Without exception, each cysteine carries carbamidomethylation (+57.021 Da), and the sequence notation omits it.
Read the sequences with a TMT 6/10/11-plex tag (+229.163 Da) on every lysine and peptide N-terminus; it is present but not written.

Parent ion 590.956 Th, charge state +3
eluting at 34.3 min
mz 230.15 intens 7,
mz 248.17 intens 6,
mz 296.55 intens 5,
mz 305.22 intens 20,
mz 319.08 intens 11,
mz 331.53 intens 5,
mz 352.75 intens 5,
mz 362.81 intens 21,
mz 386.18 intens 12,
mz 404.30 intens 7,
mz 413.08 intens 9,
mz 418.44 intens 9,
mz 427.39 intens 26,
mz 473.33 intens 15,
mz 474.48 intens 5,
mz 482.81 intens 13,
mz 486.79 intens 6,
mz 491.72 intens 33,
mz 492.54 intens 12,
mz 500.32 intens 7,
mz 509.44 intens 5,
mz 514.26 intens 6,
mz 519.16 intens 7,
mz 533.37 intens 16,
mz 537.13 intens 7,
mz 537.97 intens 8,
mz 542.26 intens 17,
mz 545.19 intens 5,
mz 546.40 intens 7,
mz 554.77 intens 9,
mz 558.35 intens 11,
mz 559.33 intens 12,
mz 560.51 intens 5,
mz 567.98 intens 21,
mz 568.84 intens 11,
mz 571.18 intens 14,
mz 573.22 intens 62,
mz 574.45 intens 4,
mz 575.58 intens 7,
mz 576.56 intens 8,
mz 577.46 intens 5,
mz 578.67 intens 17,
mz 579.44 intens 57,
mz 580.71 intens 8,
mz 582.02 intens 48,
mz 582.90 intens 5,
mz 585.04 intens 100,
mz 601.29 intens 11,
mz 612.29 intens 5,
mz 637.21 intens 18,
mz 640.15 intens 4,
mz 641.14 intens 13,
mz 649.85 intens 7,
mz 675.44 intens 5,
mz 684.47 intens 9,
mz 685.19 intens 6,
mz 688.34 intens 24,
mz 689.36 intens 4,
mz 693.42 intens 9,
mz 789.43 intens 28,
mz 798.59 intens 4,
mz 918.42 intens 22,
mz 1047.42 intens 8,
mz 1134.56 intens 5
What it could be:
  VNGHSEETSQSPNR	0.99
Modifications: only the fixed ones
Monoisotopic mass: 1769.8495 Da
Backbone bonds with an ion: 9 of 13
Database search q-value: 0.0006
Species: Homo sapiens
Residues the ladder does not order: V1-G3, P12-R14
Peak annotations: b4^2 (319.08), b5^2 (362.81), y3 (386.18), b6^2 (427.39), y4 (473.33), y4 isotope (474.48), b7-18^2 (482.81), b7^2 (491.72), b3 (500.32), b8-18^2 (533.37), b8^2 (542.26), y10^2 (567.98), p-18^3 (585.04), y5 (601.29), b4 (637.21), b10^2 (649.85), b11-18^2 (684.47), y6 (688.34), y6 isotope (689.36), b11^2 (693.42), y7 (789.43), y8 (918.42), y9 (1047.42), y10 (1134.56)

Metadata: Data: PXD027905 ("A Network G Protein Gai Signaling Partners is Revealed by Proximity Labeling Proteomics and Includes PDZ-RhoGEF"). Sample species: Homo sapiens. Proteins were cut into peptides with trypsin. Instrument: Orbitrap Fusion; fragmentation: CID. Low-resolution MS/MS; allow 0.5 m/z on fragment masses.